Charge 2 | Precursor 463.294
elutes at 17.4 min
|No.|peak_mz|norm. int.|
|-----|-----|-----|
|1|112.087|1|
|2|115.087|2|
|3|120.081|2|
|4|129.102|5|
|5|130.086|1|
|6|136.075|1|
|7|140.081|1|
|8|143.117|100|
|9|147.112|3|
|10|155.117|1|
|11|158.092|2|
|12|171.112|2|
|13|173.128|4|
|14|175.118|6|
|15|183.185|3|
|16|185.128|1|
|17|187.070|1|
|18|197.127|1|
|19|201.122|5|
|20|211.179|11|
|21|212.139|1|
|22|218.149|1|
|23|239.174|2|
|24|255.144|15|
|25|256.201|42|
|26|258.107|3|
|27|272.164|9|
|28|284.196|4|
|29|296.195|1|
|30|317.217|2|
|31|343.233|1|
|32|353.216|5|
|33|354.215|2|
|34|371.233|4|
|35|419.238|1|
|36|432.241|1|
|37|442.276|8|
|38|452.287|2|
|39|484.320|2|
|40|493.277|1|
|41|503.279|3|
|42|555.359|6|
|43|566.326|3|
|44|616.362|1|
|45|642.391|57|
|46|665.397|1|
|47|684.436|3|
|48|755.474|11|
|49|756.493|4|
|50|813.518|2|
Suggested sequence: (+57.02)-LISIAVPR, probable
PTMs: carbamidomethylation on the N-terminus
Chemical formula: C42H76N12O11
Calculated monoisotopic mass: 924.5757 Da
Explained intensity: 76%
Order taken from the database: S3-I4, A5-P7
Peak identities:
- y1, 175.118
- y4, 442.276
- y6, 642.391
- y7, 755.474
- b1, 171.112
- b2, 284.196
- y1-NH3, 158.092
- y2-NH3, 255.144
- y3-NH3, 354.215
- b3-H2O, 353.216
- a1, 143.117
- a2, 256.201
- a3, 343.233
- IS-CO internal, 173.128
- IA internal, 185.128
- VP internal, 197.127
- IS internal, 201.122
- R-NH3 immonium, 112.087

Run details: Cleaved with trypsin. Instrument: Q Exactive HF (fragmentation by HCD).